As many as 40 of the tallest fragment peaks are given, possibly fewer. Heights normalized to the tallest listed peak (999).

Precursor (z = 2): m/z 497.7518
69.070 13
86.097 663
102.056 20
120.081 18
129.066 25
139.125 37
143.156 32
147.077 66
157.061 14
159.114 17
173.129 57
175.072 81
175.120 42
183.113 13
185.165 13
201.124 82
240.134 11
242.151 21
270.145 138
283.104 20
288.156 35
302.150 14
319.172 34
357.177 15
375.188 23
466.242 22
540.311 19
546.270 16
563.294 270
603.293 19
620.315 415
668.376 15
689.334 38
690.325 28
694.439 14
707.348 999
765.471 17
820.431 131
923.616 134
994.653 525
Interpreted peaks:
175.120  y1+ +R
319.172  y3+ +GS
466.242  y4+ +F
563.294  y5+ +P
620.315  y6+ +G
707.348  y7+ +S
820.431  y8+ +I
175.072  b2+ +SS
288.156  b3+ +I
375.188  b4+ +S
302.150  y3-NH3+
546.270  y5-NH3+
603.293  y6-NH3+
689.334  y7-H2O+
690.325  y7-NH3+
157.061  b2-H2O+
270.145  b3-H2O+
357.177  b4-H2O+
147.077  a2+
173.129  int SI-CO
183.113  int SI-H2O
201.124  int SI
86.097  imm(L/I)
120.081  imm(F)
First choice: SSISGPFGSR
Reliability: firm
PTMs: none; Formula: C42H67N13O15; Calculated monoisotopic mass: 993.4880 Da; Matched intensity: 78%; Bond coverage: 7 of 9; Source protein: Periodic tryptophan protein 1 homolog (PWP1, Q13610); Species: Homo sapiens; Measured neutral mass: 993.489 Da

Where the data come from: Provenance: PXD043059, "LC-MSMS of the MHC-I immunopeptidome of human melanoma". Origin (species): Homo sapiens. Sample details: extract: MHC class I immunoprecipitated peptides. The peptides were not produced by a protease digestion step. MS/MS acquired on orbitrap.